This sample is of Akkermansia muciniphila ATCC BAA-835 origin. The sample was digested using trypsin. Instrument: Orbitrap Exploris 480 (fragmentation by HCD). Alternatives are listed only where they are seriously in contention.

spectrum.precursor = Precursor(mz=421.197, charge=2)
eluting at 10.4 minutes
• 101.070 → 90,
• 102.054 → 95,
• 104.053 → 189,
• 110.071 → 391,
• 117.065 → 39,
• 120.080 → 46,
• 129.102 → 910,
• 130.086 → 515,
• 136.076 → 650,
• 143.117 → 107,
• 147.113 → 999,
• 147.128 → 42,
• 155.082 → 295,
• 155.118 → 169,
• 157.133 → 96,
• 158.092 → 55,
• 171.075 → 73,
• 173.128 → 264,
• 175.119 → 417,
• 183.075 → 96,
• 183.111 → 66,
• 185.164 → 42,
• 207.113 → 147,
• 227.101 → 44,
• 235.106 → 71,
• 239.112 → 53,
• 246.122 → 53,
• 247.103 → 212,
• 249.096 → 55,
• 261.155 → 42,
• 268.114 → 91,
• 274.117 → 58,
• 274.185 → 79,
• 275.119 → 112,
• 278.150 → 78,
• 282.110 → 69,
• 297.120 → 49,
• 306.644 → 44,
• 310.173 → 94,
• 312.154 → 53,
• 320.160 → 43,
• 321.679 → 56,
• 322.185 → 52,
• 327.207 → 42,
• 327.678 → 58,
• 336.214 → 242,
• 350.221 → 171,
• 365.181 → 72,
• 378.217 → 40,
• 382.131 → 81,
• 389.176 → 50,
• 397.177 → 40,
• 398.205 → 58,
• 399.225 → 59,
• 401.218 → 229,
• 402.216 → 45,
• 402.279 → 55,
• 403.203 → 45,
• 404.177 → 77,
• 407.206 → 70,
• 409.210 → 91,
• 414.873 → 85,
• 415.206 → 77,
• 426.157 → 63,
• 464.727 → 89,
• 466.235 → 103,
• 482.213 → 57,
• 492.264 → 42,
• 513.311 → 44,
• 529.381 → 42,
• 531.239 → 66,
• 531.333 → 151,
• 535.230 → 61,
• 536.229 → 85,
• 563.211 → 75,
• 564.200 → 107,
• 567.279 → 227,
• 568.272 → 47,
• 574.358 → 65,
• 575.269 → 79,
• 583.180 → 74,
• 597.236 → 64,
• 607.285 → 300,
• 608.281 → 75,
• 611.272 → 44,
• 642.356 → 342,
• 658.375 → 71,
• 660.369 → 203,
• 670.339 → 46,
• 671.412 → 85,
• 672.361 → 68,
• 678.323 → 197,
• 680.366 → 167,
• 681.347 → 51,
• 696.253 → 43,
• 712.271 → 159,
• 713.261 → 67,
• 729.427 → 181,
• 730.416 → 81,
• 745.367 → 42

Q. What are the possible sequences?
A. YAAEMTR
How sure: fairly high
Runners-up: none close

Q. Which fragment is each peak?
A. 175.119 (y1), 407.206 (y3), 607.285 (y5), 678.323 (y6), 235.106 (b2), 158.092 (y1-17), 207.113 (a2), 278.150 (a3), 102.054 (imm. E), 104.053 (imm. M), 136.076 (imm. Y)

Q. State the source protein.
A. Uncharacterized protein (Amuc_0976, B2UQS3), residues 23 to 29.

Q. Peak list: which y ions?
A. y1, y3, y5 and y6.